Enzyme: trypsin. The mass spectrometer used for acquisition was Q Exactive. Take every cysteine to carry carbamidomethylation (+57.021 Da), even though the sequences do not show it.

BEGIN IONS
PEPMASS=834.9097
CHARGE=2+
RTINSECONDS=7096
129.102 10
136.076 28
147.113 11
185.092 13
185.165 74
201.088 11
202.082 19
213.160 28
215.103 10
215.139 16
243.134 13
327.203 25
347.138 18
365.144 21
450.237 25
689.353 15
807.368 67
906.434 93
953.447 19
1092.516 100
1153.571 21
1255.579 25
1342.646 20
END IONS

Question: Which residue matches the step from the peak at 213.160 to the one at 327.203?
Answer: Observed 114.043, residue mass 114.043, matched to asparagine (N).

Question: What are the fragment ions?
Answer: 147.113: y1; 450.237: y4; 807.368: y7; 906.434: y8; 1092.516: y9; 1255.579: y10; 213.160: b2; 327.203: b3; 129.102: y1-18; 185.165: a2; 202.082: internal NS; 347.138: internal NSY-18; 365.144: internal NSY; 136.076: immonium Y

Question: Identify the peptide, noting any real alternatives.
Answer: {"VLNSYWVNQDATMK": "confident"}

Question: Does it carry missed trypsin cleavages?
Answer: There are none.